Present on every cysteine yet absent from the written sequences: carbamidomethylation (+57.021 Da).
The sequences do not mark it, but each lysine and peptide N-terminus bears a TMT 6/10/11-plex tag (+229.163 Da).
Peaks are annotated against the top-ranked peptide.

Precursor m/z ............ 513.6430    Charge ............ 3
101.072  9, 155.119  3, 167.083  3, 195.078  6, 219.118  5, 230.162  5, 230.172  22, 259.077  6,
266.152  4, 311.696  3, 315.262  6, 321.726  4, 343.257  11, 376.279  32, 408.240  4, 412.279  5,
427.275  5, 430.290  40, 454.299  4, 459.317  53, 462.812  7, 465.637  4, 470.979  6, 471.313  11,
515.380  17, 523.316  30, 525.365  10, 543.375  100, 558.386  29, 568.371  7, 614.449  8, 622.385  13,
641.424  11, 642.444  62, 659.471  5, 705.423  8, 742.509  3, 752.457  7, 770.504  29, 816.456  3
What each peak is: 376.279: y1 +K | 523.316: y2 +M[+15.9949] | 622.385: y3 +V | 311.696: y3++ | 343.257: b1 +I | 430.290: b2 +S | 543.375: b3 +L | 642.444: b4 +V | 770.504: b5 +Q | 459.317: y2-CH4SO | 558.386: y3-CH4SO | 705.423: y4-CH4SO | 412.279: b2-H2O | 525.365: b3-H2O | 315.262: a1 | 515.380: a3 | 614.449: a4 | 742.509: a5 | 101.072: Imm-Q | 230.172: whole tag
Peptide call: ISLVQM[+15.9949]VM[+15.9949]K 0.99
Modifications: oxidation on M6 and oxidation on M8
Chemical formula: C62[13C]8H125N13[15N]2O18S2
Source protein: Glycolate oxidase iron-sulfur subunit (Dhaf_4517, B8FWM0)
Location: 44-52
Organism: Desulfitobacterium hafniense

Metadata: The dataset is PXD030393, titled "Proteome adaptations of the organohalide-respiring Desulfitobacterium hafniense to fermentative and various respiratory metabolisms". The analysed material came from Desulfitobacterium hafniense DCB-2. Conditions of this sample: strain: DCB-2; material: cells; extract: OFF-Gel peptide fraction; fraction: 12. Peptides were generated by digestion with trypsin. Recorded with HCD fragmentation (instrument: Orbitrap Fusion Lumos).